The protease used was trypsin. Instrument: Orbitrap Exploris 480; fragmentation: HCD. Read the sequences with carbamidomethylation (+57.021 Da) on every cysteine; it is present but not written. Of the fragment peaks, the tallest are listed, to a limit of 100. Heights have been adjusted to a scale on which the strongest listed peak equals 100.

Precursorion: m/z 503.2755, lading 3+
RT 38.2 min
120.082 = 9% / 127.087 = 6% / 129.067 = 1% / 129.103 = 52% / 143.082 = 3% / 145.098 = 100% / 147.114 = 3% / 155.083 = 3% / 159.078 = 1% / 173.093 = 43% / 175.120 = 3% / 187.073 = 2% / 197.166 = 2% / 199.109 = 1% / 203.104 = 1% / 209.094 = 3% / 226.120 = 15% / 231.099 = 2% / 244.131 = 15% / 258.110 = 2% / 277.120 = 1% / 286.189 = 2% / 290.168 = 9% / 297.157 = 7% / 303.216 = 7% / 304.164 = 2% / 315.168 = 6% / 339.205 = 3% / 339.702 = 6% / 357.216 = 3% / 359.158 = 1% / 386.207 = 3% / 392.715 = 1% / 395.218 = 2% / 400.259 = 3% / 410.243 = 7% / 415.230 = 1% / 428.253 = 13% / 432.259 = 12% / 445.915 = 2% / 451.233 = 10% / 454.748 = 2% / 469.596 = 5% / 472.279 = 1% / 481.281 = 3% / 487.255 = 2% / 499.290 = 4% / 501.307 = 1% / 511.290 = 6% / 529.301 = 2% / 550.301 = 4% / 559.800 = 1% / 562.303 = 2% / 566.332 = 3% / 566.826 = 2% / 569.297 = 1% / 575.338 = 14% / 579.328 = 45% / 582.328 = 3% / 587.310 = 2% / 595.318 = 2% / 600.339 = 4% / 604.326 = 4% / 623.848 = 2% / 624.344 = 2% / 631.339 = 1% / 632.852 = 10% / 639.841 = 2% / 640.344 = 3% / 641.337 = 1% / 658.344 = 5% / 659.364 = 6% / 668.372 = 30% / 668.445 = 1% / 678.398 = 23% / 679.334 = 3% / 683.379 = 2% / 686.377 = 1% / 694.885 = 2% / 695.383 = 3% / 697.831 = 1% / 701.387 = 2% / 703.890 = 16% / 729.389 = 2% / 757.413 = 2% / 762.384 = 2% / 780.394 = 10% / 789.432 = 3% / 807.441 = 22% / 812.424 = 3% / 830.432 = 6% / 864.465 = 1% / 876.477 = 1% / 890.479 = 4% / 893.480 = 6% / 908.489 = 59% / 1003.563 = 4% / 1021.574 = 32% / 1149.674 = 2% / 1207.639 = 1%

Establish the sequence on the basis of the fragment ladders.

A neutral mass of 1506.805 Da follows from the precursor at m/z 503.2755 with charge 3+.

The y ions, taken from the C-terminus, build up from water plus a proton (19.018):
y1 147.114: +128.096 = K
y2 303.216: +156.102 = R
y3 432.259: +129.043 = E
y4 579.328: +147.069 = F
y5 678.398: +99.070 = V
y6 807.441: +129.043 = E
y7 908.489: +101.048 = T
y8 1021.574: +113.085 = L/I
y9 1149.674: +128.100 = K
From: last y ion; to: whole peptide (MH+); difference: 358.14 = an unassigned stretch

b ladder as read from the N-terminus, with a proton (1.007) as the base:
b2 173.093: +172.086 = a gap consistent with A + T
b3 244.131: +71.038 = A
b4 359.158: +115.027 = D
b5 487.255: +128.097 = K
b6 600.339: +113.084 = L/I
b7 701.387: +101.048 = T
b8 830.432: +129.045 = E

These steps get as far as {172.086}ADKLTEVFERK, leaving the gaps open. Any L could be I.

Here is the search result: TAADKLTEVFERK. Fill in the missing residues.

Gap 172.086 -> TA (172.085)
Peptide mass: 1506.804 Da (calculated).

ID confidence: 0.99
What each peak is:
* 147.11 = y1
* 303.22 = y2
* 432.26 = y3
* 579.33 = y4
* 290.17 = y4 2+
* 678.40 = y5
* 339.70 = y5 2+
* 807.44 = y6
* 908.49 = y7
* 454.75 = y7 2+
* 1021.57 = y8
* 511.29 = y8 2+
* 1149.67 = y9
* 575.34 = y9 2+
* 632.85 = y10 2+
* 668.37 = y11 2+
* 445.92 = y11 3+
* 703.89 = y12 2+
* 469.60 = y12 3+
* 173.09 = b2
* 244.13 = b3
* 359.16 = b4
* 487.26 = b5
* 600.34 = b6
* 701.39 = b7
* 830.43 = b8
* 129.10 = y1-H2O
* 286.19 = y2-NH3
* 415.23 = y3-NH3
* 562.30 = y4-NH3
* 789.43 = y6-H2O
* 395.22 = y6-H2O 2+
* 890.48 = y7-H2O
* 1003.56 = y8-H2O
* 566.33 = y9-H2O 2+
* 566.83 = y9-NH3 2+
* 623.85 = y10-H2O 2+
* 624.34 = y10-NH3 2+
* 659.36 = y11-H2O 2+
* 694.89 = y12-H2O 2+
* 695.38 = y12-NH3 2+
* 155.08 = b2-H2O
* 226.12 = b3-H2O
* 582.33 = b6-H2O
* 683.38 = b7-H2O
* 812.42 = b8-H2O
* 145.10 = a2
* 143.08 = internal AA
* 159.08 = internal AD-CO
* 187.07 = internal AD
* 203.10 = internal TE-CO
* 231.10 = internal TE
* 258.11 = internal AAD
* 277.12 = internal FE
* 315.17 = internal ADK
* 357.22 = internal DKL
* 386.21 = internal AADK
* 428.25 = internal ADKL
* 472.28 = internal KLTE
* 120.08 = immonium F